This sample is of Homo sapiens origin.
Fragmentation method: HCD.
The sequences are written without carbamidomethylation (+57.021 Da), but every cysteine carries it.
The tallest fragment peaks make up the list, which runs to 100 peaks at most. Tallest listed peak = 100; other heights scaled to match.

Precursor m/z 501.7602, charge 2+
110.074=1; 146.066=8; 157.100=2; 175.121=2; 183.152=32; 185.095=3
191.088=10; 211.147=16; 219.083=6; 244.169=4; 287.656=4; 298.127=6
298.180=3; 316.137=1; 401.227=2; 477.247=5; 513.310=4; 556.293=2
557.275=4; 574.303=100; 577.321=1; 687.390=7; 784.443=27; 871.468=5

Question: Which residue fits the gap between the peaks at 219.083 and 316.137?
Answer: Spacing 97.054 -> proline (P), residue mass 97.053.

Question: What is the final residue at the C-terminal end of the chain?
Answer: Arginine [R].

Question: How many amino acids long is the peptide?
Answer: The peptide is 9 residues long.

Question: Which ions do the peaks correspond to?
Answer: int(SP-CO) at 157.100, y(1) at 175.121, int(PL-CO) at 183.152, int(SP) at 185.095, a(2) at 191.088, int(PL) at 211.147, b(2) at 219.083, y(5)(2+) at 287.656, b(3)-H2O at 298.127, int(SPL) at 298.180, b(3) at 316.137, y(4) at 477.247, y(5)-H2O at 556.293, y(5)-NH3 at 557.275, y(5) at 574.303, y(6) at 687.390, y(7) at 784.443, y(8) at 871.468

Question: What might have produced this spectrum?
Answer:
  MSPLPSQSR (high)